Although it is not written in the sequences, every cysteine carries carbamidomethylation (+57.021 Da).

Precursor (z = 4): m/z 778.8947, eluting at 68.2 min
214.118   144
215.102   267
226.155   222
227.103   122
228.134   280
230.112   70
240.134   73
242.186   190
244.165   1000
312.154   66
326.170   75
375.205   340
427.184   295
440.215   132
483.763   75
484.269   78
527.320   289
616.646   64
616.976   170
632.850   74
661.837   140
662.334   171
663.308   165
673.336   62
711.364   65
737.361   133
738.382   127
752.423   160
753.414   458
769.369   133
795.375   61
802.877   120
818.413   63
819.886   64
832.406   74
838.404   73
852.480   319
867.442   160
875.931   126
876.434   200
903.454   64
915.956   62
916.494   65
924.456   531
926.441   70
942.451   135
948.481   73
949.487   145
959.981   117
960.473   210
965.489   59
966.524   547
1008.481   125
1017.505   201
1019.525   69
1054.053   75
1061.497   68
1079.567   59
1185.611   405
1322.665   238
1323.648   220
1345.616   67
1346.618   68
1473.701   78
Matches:
* VDIKAPEVNLN(+0.98)APDVDVHGPDWNLKMPK, probability 75%
* VDIKAPEVNLNAPDVDVHGPDWNLKMPK picked at isotope +1, probability 25%
A deamidated peptide is hard to tell from a heavier isotope of the unmodified one.
Observed mass: 3111.550 Da
Fragment matches, assuming the first: 244.165 (y2), 375.205 (y3), 916.494 (y7), 1185.611 (y10), 1322.665 (y11), 661.837 (y11 2+), 711.364 (y12 2+), 818.413 (y14 2+), 875.931 (y15 2+), 924.456 (y16 2+), 616.646 (y16 3+), 959.981 (y17 2+), 1017.505 (y18 2+), 215.102 (b2), 527.320 (b5), 753.414 (b7), 852.480 (b8), 966.524 (b9), 483.763 (b9 2+), 662.334 (b19 3+), 226.155 (y2-H2O), 915.956 (y16-NH3 2+), 1008.481 (y18-H2O 2+), 949.487 (b9-NH3), 214.118 (internal VN), 227.103 (internal PE), 228.134 (internal NL), 242.186 (internal IK), 312.154 (internal PDV), 326.170 (internal PEV), 427.184 (internal PDVD), 440.215 (internal PEVN), 663.308 (internal PDVDVH), 484.269 (b9 2+ M+1), 876.434 (y15 2+ M+1)

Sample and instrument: Species of origin: Homo sapiens. Conditions of this sample: clinical group: rheumatoid arthritis; material: CD14+ monocytes; method: LC-MS/MS Q Exactive. Digestion protease: trypsin. The data were collected using HCD fragmentation.